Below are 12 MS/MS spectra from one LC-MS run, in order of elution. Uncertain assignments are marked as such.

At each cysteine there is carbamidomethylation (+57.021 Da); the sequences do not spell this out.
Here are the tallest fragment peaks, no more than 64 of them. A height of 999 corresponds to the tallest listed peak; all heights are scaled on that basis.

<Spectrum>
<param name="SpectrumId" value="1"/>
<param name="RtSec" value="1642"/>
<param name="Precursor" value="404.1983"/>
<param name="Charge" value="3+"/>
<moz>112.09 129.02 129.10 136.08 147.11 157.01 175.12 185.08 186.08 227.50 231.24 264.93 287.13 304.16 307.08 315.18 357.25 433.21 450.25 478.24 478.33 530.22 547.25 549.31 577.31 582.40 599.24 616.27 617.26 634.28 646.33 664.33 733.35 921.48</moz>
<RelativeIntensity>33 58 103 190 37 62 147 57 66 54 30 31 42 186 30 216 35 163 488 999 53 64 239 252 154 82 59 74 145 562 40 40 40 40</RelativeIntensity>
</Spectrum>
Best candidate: RTGYVSNEER, confident, 99%
Precursor mass error: -0.6 ppm | Protein: Respiratory supercomplex factor 2, mitochondrial (RCF2, P53721)
Peak annotations: b4 at 478.24, y5 at 634.28, a4 at 450.25, a5 at 549.31, y4 at 547.25, b3 at 315.18, imm Y at 136.08, y2 at 304.16, y3 at 433.21, b5 at 577.31, y1 at 175.12, y5-NH3 at 617.26, y5-H2O at 616.27, y4-NH3 at 530.22, y2-NH3 at 287.13, b6 at 664.33, y6 at 733.35, b6-H2O at 646.33, imm R-NH3 at 112.09

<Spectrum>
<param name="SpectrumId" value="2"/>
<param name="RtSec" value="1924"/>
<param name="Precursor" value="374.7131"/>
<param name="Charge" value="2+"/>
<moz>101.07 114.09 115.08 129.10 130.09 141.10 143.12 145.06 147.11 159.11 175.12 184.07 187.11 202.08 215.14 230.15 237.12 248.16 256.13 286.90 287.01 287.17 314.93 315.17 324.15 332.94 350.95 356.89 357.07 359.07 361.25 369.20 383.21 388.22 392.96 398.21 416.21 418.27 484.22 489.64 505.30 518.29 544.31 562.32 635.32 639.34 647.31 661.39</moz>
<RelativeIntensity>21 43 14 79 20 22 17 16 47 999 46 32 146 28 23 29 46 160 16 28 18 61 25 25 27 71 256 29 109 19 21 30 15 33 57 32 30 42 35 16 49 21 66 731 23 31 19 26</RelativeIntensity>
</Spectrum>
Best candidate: SVGSGLTK, confident, 99%
Precursor mass error: -1.4 ppm | Protein: Mitochondrial COX1 translation regulator PET309 (PET309, P32522)
Peak annotations: a2 at 159.11, y6 at 562.32, y2 at 248.16, b2 at 187.11, y1-H2O at 129.10, y6-H2O at 544.31, y5 at 505.30, y1 at 147.11, y4 at 418.27, int. GSG-H2O at 184.07, y2-H2O at 230.15, int. GSG at 202.08, y7 at 661.39, int. GSGL at 315.17, int. LT at 215.14, y3 at 361.25, y1-NH3 at 130.09, int. GS at 145.06

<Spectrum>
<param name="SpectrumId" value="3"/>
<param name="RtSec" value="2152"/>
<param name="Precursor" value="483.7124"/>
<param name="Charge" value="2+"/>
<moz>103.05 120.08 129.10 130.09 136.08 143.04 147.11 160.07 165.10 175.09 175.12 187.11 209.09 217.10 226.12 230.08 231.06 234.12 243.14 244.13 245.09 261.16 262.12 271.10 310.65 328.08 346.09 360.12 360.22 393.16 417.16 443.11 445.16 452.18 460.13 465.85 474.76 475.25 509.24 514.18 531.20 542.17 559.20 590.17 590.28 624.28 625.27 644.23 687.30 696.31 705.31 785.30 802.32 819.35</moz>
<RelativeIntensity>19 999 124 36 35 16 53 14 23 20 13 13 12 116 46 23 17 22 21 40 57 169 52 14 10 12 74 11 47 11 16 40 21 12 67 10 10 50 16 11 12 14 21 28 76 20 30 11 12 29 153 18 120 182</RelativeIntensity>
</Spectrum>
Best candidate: FNDDDVNK, confident, 99%
Precursor mass error: +1.2 ppm | Protein: Mitochondrial translation factor ATP22 (ATP22, P50273)
Peak annotations: imm F at 120.08, y7 at 819.35, y2 at 261.16, y6 at 705.31, y1-H2O at 129.10, y7-NH3 at 802.32, y5 at 590.28, int. DDD at 346.09, int. NDDD at 460.13, b2-NH3 at 245.09, y1 at 147.11, b2 at 262.12, y4 at 475.25, y3 at 360.22, y2-NH3 at 244.13, y1-NH3 at 130.09, b5-NH3 at 590.17, int. ND at 230.08, a2 at 234.12, y2-H2O at 243.14, int. DDDV at 445.16, int. DD at 231.06, y6-H2O at 687.30, b3-NH3 at 360.12

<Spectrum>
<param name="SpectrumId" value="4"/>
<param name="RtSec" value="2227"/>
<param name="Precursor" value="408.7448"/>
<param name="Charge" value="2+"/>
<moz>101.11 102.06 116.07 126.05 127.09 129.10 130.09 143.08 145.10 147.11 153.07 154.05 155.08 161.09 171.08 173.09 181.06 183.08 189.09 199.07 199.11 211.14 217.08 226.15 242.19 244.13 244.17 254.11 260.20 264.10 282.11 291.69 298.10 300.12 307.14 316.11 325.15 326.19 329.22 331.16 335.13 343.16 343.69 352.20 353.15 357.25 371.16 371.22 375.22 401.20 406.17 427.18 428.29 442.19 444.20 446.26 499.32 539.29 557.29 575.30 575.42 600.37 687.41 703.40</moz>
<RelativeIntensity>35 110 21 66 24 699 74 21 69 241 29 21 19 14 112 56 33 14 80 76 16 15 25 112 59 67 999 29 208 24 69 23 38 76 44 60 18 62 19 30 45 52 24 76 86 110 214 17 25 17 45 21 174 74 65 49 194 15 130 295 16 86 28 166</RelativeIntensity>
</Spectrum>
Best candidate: KELDALK, doubtful, 35% / KLEDALK, doubtful, 10%
Two adjacent residues could be the other way round.
Peak annotations (first sequence): y1-H2O at 129.10, y1 at 147.11, y2 at 260.20, b5 at 557.29, imm E at 102.06, y1-NH3 at 130.09, y2-H2O at 242.19, y4 at 446.26, a1 at 101.11, b5-H2O at 539.29

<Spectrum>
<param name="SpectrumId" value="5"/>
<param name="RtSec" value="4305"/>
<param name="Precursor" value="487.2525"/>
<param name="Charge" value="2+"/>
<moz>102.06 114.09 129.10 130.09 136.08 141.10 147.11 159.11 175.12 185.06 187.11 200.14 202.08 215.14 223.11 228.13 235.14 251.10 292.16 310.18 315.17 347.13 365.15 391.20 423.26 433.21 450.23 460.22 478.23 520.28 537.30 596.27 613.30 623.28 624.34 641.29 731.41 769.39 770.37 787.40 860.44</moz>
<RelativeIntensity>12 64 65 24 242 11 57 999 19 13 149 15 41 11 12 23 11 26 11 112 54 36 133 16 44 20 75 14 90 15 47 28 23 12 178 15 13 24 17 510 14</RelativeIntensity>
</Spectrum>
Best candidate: SVYSNLYK, confident, 99%
Precursor mass error: -1.2 ppm | Protein: ATP synthase subunit g, mitochondrial (ATP20, Q12233)
Peak annotations: a2 at 159.11, y6 at 787.40, imm Y at 136.08, y5 at 624.34, b2 at 187.11, int. YSN at 365.15, y2 at 310.18, int. YSNL at 478.23, y1-H2O at 129.10, y1 at 147.11, int. SNL at 315.17, y4 at 537.30, y3 at 423.26, int. SN at 202.08, int. YSN-H2O at 347.13, int. YS at 251.10, y6-H2O at 769.39, y1-NH3 at 130.09, int. NL at 228.13, y6-NH3 at 770.37, int. NLY at 391.20, int. NL-CO at 200.14, y4-NH3 at 520.28, int. YS-CO at 223.11, y2-H2O at 292.16

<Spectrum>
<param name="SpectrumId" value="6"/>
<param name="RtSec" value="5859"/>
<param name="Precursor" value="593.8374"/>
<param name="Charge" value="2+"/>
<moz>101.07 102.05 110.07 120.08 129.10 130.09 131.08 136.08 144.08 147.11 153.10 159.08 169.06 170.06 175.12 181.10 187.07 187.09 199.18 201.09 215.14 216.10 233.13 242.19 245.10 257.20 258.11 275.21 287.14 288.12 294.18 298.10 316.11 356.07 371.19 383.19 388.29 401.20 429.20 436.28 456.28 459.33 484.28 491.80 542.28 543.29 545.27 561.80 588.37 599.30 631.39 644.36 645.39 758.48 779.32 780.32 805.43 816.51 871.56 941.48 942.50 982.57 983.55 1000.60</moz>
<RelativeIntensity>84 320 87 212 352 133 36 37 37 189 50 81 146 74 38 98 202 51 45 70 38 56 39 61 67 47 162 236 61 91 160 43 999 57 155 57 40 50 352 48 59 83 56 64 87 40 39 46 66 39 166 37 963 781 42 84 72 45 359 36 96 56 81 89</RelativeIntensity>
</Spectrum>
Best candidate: DAEILAKIAKD, fairly confident, 90%
Precursor mass error: -0.2 ppm | Protein: 10 kDa heat shock protein, mitochondrial (HSP10, P38910)
Peak annotations: b3 at 316.11, y6 at 645.39, y7 at 758.48, y8 at 871.56, b4 at 429.20, imm E at 102.05, b2 at 187.07, b2-H2O at 169.06, a3 at 288.12, y9 at 1000.60, b5 at 542.28, a2 at 159.08, int. AE at 201.09, y9-H2O^2 at 491.80, int. KI at 242.19, a4 at 401.20, y8^2 at 436.28, b3-H2O at 298.10

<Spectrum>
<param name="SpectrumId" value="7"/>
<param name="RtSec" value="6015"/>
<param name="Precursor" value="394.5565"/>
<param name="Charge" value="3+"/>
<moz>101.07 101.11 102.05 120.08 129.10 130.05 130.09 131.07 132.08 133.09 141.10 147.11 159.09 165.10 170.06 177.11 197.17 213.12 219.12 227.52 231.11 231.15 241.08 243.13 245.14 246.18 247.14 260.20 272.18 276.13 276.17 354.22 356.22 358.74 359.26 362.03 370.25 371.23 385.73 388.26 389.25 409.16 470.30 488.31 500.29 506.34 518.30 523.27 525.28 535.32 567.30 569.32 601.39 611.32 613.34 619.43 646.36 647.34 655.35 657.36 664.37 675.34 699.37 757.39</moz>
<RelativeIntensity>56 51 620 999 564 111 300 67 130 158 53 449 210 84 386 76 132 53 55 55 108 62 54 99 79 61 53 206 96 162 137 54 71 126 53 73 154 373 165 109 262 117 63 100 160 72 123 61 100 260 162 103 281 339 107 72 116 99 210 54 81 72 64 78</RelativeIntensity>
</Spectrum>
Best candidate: KFLEEFQLK, confident, 99%
Precursor mass error: -1.3 ppm | Protein: Large ribosomal subunit protein uL4m (YML6, P51998)
Peak annotations: imm F at 120.08, imm E at 102.05, y1-H2O at 129.10, y1 at 147.11, y3-NH3 at 371.23, y1-NH3 at 130.09, b3 at 389.25, y4 at 535.32, y2 at 260.20, b4-H2O at 500.29, y3-H2O at 370.25, b2 at 276.17, b4 at 518.30, y5-H2O at 646.36, y3 at 388.26, b5 at 647.34, y5 at 664.37, imm Q at 101.07, a1 at 101.11

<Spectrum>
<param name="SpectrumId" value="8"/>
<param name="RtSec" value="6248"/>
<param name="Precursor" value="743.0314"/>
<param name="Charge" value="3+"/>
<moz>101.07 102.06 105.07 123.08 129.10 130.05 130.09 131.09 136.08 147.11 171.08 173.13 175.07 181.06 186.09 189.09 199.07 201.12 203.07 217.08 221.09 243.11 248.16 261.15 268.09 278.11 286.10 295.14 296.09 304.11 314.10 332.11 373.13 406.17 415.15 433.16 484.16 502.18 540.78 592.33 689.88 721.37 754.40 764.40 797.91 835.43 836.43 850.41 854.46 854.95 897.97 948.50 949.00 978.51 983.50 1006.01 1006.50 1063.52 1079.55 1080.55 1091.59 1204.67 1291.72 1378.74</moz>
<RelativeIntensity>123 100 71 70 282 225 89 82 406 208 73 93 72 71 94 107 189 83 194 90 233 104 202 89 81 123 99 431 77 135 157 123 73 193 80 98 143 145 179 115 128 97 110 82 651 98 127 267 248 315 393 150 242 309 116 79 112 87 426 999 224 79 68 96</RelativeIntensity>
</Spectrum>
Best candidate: [Acetyl]-SSDTSLSESSLLKEESGSLTK, confident, 99%
Precursor mass error: -1.2 ppm | Protein: Mitochondrial carnitine carrier (CRC1, Q12289)
Peak annotations: y15^2 at 797.91, y17^2 at 897.97, y16^2 iso1 at 854.95, y9 at 978.51, y1-H2O at 129.10, y8 at 850.41, y16^2 at 854.46, y18^2 iso1 at 949.00, b1 at 130.05, y10 at 1091.59, y1 at 147.11, y2 at 248.16, int. SD at 203.07, b2-H2O at 199.07, b3-H2O at 314.10, y18^2 at 948.50, b5-H2O at 502.18, a3 at 304.11, y13^2 at 689.88, b3 at 332.11, y6 at 592.33, y14^2 at 754.40, a2 at 189.09, a1 at 102.06, b4 at 433.16, y7 at 721.37, y13 at 1378.74, int. SL-CO at 173.13, b2 at 217.08, y1-NH3 at 130.09, int. SL at 201.12, b4-H2O at 415.15, y11 at 1204.67, y19^2 at 1006.01, int. SS at 175.07, y12 at 1291.72

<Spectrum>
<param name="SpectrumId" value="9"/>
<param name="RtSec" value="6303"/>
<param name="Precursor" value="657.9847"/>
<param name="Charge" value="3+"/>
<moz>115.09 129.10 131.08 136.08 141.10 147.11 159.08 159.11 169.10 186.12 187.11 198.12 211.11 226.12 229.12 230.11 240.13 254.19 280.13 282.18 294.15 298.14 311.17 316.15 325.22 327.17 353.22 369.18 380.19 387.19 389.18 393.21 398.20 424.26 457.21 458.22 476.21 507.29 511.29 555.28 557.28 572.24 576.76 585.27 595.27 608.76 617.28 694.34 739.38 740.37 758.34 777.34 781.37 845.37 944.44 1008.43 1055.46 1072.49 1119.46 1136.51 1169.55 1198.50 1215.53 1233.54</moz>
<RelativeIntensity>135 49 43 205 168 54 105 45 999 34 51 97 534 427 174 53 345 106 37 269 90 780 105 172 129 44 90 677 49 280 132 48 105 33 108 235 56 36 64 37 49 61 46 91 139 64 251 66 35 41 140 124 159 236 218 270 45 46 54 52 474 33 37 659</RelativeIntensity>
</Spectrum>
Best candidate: [Acetyl]-SVSAAPAIPQYSVSDYM[Oxidation]K, confident, 99%
Precursor mass error: +1.4 ppm | Protein: Mitochondrial phosphate carrier protein (MIR1, P23641)
Peak annotations: int. AP at 169.10, b3-H2O at 298.14, b4-H2O at 369.18, y10 at 1233.54, b2-H2O at 211.11, y10-CH4SO at 1169.55, int. PQ at 226.12, int. AAP at 240.13, b4 at 387.19, y8 at 1008.43, int. PAI at 282.18, y10^2 at 617.28, y7 at 845.37, b5 at 458.22, y8-CH4SO at 944.44, imm Y at 136.08, b2 at 229.12, b3 at 316.15, int. AP-CO at 141.10, y7-CH4SO at 781.37, y6 at 758.34, y5-CH4SO at 595.27, int. PQY at 389.18, y3 at 457.21, int. AAPA at 311.17, int. SA at 159.08, int. PQ-CO at 198.12, y10-CH4SO^2 at 585.27, int. APAI at 353.22, y2 at 294.15, y6-CH4SO at 694.34, y10-NH3^2 at 608.76, y4 at 572.24, int. PQYS at 476.21, y9-NH3 at 1119.46, y1 at 147.11, int. SAA at 230.11, int. VS at 187.11, y1-H2O at 129.10, y3-CH4SO at 393.21, y9-CH4SO at 1072.49, int. VS-CO at 159.11, int. SAAP at 327.17, int. SA-CO at 131.08, b6 at 555.28, y10-H2O at 1215.53, int. PAIPQ at 507.29

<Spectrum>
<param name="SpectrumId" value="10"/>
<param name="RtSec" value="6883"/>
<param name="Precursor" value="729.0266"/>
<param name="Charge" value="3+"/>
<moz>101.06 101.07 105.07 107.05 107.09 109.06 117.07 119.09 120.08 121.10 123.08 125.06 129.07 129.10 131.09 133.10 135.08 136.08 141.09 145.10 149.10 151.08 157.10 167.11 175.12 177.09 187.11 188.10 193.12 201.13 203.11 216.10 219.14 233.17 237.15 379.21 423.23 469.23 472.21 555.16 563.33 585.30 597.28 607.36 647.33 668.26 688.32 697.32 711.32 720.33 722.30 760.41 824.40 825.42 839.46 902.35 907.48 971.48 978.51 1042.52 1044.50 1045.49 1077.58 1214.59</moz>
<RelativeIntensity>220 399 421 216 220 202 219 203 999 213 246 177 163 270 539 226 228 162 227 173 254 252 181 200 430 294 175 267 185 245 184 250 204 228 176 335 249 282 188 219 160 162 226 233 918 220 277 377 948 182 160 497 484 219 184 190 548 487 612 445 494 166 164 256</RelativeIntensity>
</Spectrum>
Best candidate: NTQQLSDKEVAFINQFM[Oxidation]R, confident, 99%
Precursor mass error: -2.5 ppm | Protein: Meiotic sister-chromatid recombination protein 6, mitochondrial (MSC6, Q08818)
Peak annotations: imm F at 120.08, y5 at 711.32, y5-CH4SO at 647.33, y8-CH4SO at 978.51, y7-CH4SO at 907.48, y6-CH4SO at 760.41, b9 at 1044.50, y7 at 971.48, y6 at 824.40, y8 at 1042.52, y1 at 175.12, imm Q at 101.07, y3 at 469.23, a2 at 188.10, b11 at 1214.59, b2 at 216.10, y4 at 597.28, b4 at 472.21, y9-CH4SO at 1077.58, b5 at 585.30

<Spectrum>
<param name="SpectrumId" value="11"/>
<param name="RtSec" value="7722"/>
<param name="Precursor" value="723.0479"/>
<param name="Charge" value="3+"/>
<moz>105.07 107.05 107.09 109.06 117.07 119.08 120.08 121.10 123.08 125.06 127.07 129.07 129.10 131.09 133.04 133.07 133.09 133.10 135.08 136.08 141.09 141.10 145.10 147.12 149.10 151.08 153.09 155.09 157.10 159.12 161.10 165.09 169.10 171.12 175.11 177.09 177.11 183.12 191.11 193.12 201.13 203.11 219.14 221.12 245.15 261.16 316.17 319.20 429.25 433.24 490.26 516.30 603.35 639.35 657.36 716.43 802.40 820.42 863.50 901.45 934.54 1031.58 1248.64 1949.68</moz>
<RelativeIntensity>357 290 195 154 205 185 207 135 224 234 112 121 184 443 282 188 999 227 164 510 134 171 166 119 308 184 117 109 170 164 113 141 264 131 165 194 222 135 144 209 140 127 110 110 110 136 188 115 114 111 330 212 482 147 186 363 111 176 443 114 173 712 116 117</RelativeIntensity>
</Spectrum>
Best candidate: TQGIGSIYVGCPAFIIGNTAK, confident, 99%
Precursor mass error: +3.5 ppm | Protein: Tricarboxylate transport protein (CTP1, P38152)
Peak annotations: y10 at 1031.58, imm Y at 136.08, y6 at 603.35, y8 at 863.50, y7 at 716.43, y5 at 490.26, imm C(cam) at 133.04, y10^2 at 516.30, imm F at 120.08, int. PAF at 316.17, b7 at 657.36, y1-H2O at 129.10, b8 at 820.42, y9 at 934.54, b7-H2O at 639.35, y2-NH3 at 201.13, y1 at 147.12, y12 at 1248.64, y3 at 319.20, int. PAFI at 429.25, y4 at 433.24, b8-H2O at 802.40

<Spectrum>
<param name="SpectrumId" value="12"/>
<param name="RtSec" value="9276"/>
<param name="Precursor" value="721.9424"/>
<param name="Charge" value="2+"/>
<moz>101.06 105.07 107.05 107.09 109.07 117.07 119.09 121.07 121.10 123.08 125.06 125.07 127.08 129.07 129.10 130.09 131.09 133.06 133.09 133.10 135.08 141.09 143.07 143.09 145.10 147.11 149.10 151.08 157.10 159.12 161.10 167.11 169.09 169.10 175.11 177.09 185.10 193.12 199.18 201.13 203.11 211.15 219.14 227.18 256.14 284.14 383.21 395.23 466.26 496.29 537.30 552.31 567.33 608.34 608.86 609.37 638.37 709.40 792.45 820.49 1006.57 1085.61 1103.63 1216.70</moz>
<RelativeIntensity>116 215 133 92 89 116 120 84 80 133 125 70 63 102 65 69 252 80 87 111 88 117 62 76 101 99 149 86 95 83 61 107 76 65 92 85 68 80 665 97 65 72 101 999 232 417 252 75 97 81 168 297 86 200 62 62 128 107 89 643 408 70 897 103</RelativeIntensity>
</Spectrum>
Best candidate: ILLPWVLAAATFK, confident, 99%
Precursor mass error: +0.4 ppm | Protein: MICOS complex subunit MIC27 (MIC27, P50945)
Peak annotations: b2 at 227.18, y10 at 1103.63, a2 at 199.18, y8 at 820.49, int. PW at 284.14, y9 at 1006.57, y10^2 at 552.31, int. PWV at 383.21, int. PW-CO at 256.14, y6 at 608.34, y5 at 537.30, int. PWVLAA at 638.37, y11 at 1216.70, y1 at 147.11, y4 at 466.26, int. PWVLA at 567.33, int. LPWV at 496.29, y3 at 395.23, y10-H2O at 1085.61, y1-NH3 at 130.09, y1-H2O at 129.10, y11^2 at 608.86

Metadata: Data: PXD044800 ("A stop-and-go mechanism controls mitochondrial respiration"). The material is from Saccharomyces cerevisiae. The study asks how assembly of respiratory complex IV and ATP synthase (complex V) is coordinated in yeast mitochondria, identifying the protein Mra1 as a brake on complex IV assembly. Mitochondria from wild-type and knockout yeast were analysed by complexome profiling (blue-native gel slices) and by differential label-free proteomics of triplicate mitochondrial preparations. The sample: material: mitochondria. The peptides come from proteins digested with trypsin. Recorded on Orbitrap Exploris 480.